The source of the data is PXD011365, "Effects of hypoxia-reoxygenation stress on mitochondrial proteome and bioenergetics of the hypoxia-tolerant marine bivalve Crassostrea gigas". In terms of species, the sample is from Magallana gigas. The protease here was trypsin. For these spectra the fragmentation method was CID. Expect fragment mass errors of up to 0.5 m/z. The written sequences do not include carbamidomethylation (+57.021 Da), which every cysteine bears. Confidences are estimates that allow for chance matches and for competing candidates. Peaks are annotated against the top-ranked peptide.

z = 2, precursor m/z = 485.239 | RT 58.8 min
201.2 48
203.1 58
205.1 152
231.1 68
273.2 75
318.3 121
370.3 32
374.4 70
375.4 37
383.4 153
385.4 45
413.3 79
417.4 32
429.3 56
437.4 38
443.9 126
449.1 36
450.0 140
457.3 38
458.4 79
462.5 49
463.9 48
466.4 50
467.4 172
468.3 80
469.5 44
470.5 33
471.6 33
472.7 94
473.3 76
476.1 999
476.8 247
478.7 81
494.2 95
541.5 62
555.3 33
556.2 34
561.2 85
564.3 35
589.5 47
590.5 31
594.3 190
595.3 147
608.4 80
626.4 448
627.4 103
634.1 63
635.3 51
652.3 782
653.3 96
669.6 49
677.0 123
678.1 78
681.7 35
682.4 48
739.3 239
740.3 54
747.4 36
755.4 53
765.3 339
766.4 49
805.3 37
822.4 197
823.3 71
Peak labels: y4 (494.2) | y5 +T (595.3) | y6 +G (652.3) | y7 +L (765.3) | y7(2+) (383.4) | y8 +G (822.4) | b2 +FG (205.1) | b3 +L (318.3) | b8 (823.3) | y7-H2O (747.4) | prec-H2O(2+) (476.1) | y6+i (653.3) | y7+i (766.4)
Possible identities:
1. FGLGTSMEK (0.99)
Mods: none | Calculated monoisotopic mass: 968.4637 Da | Backbone bonds with an ion: 6 of 8 | Observed mass: 968.463 Da